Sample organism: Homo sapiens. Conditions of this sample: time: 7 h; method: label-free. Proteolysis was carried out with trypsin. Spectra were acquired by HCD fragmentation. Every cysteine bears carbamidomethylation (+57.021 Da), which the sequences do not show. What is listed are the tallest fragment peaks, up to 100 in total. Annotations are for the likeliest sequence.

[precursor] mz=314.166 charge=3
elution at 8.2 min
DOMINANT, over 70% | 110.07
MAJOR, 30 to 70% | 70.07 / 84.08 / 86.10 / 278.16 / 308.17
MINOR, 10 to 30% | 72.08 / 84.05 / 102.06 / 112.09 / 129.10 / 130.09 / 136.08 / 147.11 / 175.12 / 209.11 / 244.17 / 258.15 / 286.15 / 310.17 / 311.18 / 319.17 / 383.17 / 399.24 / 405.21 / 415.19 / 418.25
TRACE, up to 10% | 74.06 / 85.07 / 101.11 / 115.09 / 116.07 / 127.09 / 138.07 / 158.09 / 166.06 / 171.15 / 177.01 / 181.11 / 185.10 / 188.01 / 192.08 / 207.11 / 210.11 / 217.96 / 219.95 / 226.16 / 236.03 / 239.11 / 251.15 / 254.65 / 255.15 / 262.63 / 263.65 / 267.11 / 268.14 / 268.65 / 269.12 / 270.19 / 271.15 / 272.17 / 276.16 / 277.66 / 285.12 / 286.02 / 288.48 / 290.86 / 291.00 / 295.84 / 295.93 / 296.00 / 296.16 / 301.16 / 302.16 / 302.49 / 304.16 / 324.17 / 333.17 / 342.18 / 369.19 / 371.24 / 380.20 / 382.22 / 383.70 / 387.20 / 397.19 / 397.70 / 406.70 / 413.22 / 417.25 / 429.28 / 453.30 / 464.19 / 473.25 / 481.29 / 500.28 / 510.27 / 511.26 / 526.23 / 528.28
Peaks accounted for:
y1++	74.06
E-H2O immonium	84.05
K-NH3 immonium	84.08
L/I immonium	86.10
K immonium	101.11
a1	102.06
H immonium	110.07
R-NH3 immonium	112.09
y1-H2O	129.10
y1-NH3	130.09
y1	147.11
y3++	207.11
y2-H2O	258.15
y4++	263.65
b2-H2O	268.14
b2-NH3	269.12
y6+++	271.15
y2	276.16
b2	286.15
precursor-H2O+++	308.17
b5-H2O++	324.17
b5++	333.17
a3	387.20
b3-H2O	397.19
b6++	397.70
int(REL)	399.24
y3	413.22
b3	415.19
a4	500.28
b4-H2O	510.27
b4	528.28
Best candidate: ERELHEK, probability 95%
Modifications: none; Elemental formula: C39H65N13O14; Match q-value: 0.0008; Precursor neutral mass: 939.476 Da; Stretches of unproven order: none